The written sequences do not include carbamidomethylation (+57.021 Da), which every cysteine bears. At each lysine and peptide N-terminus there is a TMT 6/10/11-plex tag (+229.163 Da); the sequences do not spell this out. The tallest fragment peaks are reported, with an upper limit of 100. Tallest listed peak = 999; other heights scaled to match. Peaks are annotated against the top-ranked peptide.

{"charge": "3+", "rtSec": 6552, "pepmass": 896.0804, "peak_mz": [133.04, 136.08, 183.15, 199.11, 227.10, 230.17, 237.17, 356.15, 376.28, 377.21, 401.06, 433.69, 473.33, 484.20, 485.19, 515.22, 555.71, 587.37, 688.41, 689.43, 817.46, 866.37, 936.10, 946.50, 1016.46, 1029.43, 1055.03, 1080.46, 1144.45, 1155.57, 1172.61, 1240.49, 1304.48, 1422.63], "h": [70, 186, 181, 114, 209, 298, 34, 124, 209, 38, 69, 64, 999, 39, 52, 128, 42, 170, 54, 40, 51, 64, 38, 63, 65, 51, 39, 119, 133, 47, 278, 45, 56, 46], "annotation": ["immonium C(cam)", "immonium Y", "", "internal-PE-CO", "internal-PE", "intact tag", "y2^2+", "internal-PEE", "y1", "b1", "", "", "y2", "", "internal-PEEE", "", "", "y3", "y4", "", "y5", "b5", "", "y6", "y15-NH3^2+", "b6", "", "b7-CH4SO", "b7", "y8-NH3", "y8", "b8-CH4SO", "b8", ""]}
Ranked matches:
1. M[Oxidation]M[Oxidation]NNNYDCPLPEEETNPK | firm, 99%
Formula: C106[13C]8H178N26[15N]2O40S3; Calculated monoisotopic mass: 2685.2126 Da; Error: +2.5 ppm; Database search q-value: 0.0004; Source protein: Plakophilin-1 (Pkp1, P97350); Protein's organism: Mus musculus; Observed mass: 2685.219 Da; Order not shown by the fragments: M2-N5, P9-L10, P11-E12

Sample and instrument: Sample from Mus musculus. The sample: material: pancreatic islets; extract: acyl-RAC palmitoylated protein enrichment. enzyme=trypsin. Source instrument: Q Exactive HF.